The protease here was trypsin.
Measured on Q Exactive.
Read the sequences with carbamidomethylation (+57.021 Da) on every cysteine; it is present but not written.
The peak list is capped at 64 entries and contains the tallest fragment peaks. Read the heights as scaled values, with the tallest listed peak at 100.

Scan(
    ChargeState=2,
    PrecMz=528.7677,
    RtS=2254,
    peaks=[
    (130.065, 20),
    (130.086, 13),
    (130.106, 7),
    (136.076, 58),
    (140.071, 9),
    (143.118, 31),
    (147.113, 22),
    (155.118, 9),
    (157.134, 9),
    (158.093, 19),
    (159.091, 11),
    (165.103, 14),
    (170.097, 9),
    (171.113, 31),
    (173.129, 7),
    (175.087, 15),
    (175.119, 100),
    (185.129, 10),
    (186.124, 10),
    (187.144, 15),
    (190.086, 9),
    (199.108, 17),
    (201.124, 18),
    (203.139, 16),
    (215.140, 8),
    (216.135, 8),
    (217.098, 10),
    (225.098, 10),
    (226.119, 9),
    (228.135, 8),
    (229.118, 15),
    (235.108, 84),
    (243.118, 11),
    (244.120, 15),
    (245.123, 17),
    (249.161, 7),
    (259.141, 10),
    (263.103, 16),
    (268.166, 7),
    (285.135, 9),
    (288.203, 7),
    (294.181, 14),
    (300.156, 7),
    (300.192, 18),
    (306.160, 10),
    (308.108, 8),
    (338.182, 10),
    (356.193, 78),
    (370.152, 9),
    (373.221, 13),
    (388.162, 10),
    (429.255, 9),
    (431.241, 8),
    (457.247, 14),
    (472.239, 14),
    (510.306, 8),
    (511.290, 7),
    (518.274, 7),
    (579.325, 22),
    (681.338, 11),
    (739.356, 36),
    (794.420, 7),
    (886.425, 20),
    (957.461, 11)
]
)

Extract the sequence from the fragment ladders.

For the precursor at m/z 528.7677 in charge state 2+, the neutral mass is 1055.521 Da.

From a start of water plus a proton (19.018), the y ions read from the C-terminal end:
y1 175.119: +156.101 = R
y2 288.203: +113.084 = L/I
y4 579.325: +291.122 = tentatively Q + Y, order unknown
y5 739.356: +160.031 = C(+57.02)
y6 886.425: +147.069 = F
y7 957.461: +71.036 = A
Between the last y ion and the whole peptide (MH+): 99.07 = V

Together the steps give VAFC[291.122]LR, with each open stretch written as its mass. Leu and Ile weigh the same, so both are written L.

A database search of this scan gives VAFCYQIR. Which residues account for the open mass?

291.122 = YQ (calculated 291.122)
Peptide mass: 1055.522 Da (calculated).

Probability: 99%
Marked peaks: y1 at 175.119 | y2 at 288.203 | y4 at 579.325 | y5 at 739.356 | y6 at 886.425 | y7 at 957.461 | b2 at 171.113 | y1-NH3 at 158.093 | a2 at 143.118 | Imm-Y at 136.076